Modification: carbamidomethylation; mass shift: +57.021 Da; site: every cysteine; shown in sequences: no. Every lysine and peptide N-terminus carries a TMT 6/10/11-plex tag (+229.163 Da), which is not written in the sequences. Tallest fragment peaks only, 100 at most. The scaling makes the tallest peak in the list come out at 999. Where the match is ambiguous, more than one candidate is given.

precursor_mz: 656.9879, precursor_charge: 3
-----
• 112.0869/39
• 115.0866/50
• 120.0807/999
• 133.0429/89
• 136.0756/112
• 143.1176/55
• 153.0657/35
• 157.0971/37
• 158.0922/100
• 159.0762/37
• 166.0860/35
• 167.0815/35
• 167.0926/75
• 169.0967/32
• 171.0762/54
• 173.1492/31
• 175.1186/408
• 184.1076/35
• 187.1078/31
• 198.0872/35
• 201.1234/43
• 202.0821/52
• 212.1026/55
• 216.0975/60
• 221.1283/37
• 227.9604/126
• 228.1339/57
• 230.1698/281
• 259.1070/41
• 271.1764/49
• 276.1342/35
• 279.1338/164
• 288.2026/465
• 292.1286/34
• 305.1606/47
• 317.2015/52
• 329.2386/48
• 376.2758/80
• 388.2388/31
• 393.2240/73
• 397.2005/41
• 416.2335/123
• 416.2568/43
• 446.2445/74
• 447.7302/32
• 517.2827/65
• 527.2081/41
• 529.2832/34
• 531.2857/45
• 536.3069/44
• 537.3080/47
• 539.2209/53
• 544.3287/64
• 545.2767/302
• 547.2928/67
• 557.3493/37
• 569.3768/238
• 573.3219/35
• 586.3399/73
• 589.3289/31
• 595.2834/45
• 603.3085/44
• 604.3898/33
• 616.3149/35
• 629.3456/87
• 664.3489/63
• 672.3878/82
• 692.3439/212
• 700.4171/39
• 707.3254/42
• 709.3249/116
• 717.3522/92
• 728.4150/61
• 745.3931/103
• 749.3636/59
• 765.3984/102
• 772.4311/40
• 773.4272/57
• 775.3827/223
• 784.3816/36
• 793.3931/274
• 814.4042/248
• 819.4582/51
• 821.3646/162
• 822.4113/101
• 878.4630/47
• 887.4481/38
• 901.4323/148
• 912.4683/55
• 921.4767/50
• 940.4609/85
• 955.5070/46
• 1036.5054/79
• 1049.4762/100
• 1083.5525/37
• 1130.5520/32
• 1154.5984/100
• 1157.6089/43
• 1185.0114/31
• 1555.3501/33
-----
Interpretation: GEEFTFQSPNAEDIR [near certain, 99%]
Elemental formula: C83[13C]4H130N21[15N]O30; Precursor mass error: -0.5 ppm; Explained intensity: 52%; Backbone bonds with an ion: 11 of 14; Source protein: Myosin-VIIa (ck, Q9V3Z6); Residues: 1532-1546; Observed mass: 1967.942 Da
Peak identities: 120.0807: imm F, 288.2026: y(2), 175.1186: y(1), 545.2767: b(3), 230.1698: whole tag, 793.3931: b(5), 814.4042: y(7), 775.3827: b(5)-H2O, 692.3439: b(4), 901.4323: y(8), 416.2335: b(2), 765.3984: a(5), 158.0922: y(1)-NH3, 717.3522: y(6), 940.4609: b(6), 517.2827: a(3), 664.3489: a(4), 216.0975: int(QS), 212.1026: int(PN), 912.4683: a(6), 271.1764: y(2)-NH3, 603.3085: y(5), 527.2081: int(PNAED), 112.0869: imm R-NH3, 198.0872: int(QS-H2O), 276.1342: int(FQ), 184.1076: int(PN-CO), 388.2388: a(2)

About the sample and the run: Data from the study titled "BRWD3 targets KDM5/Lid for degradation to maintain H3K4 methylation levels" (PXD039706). Sample species: Drosophila melanogaster. Digest: trypsin. These are HCD spectra acquired on Orbitrap Fusion.